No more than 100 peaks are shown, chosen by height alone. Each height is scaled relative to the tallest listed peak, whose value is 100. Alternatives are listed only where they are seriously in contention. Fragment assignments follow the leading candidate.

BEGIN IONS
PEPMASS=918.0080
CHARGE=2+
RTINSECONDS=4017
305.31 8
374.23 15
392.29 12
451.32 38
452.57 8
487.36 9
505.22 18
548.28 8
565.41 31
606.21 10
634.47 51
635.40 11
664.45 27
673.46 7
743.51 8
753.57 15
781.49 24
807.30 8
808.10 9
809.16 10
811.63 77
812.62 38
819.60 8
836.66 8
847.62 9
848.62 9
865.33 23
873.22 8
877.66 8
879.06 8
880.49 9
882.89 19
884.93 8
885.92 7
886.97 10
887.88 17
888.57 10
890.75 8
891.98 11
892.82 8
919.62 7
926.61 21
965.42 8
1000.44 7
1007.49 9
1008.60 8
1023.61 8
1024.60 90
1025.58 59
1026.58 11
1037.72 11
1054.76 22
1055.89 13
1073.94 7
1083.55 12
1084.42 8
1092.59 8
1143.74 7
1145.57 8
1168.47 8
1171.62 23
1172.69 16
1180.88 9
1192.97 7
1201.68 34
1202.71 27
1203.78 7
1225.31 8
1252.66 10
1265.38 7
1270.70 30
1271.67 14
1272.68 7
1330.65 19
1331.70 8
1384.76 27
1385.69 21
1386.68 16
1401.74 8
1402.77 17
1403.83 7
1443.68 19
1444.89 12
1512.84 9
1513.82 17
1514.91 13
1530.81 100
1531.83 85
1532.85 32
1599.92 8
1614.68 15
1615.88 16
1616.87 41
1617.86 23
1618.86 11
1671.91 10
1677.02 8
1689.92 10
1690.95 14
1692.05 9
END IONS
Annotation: 451.32 y1 +K[+304.2054], 565.41 y2 +N, 664.45 y3 +V, 811.63 y4 +F, 926.61 y5 +D, 1054.76 y6 +Q, 1201.68 y7 +F, 1330.65 y8 +E, 1443.68 y9 +L, 392.29 b1 +[+304.2054]-S, 505.22 b2 +L, 634.47 b3 +E, 781.49 b4 +F, 1024.60 b6 +QD, 1171.62 b7 +F, 1270.70 b8 +V, 1384.76 b9 +N, 548.28 y2-NH3, 487.36 b2-H2O, 1007.49 b6-NH3, 1252.66 b8-H2O, 753.57 a4, 1143.74 a7, 635.40 b3 13C, 812.62 y4 13C, 1025.58 b6 13C, 1055.89 y6 13C, 1172.69 b7 13C, 1202.71 y7 13C, 1271.67 b8 13C, 1331.70 y8 13C, 1385.69 b9 13C
Proposed peptide: [+304.2054]-SLEFQDFVNK[+304.2054] (near certain, 99%)
Molecular formula: C70[13C]14H131N19[15N]2O24; Theoretical neutral mass: 1834.0086 Da; Precursor error: -3.9 ppm; Intensity explained: 48%; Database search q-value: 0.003; Protein match: Dual specificity mitogen-activated protein kinase kinase 1 (Map2k1, Q01986); Protein positions: 331-340; Precursor neutral mass: 1834.001 Da; Order not shown by the fragments: none

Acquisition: Biological source: Rattus rattus. Sample details: material: INS-1E insulinoma cells; strain: INS-1E. Proteins were digested with trypsin. The instrument in this experiment was LTQ Orbitrap Velos; ions were fragmented by CID. The fragment scans are low resolution (about ±0.5 m/z).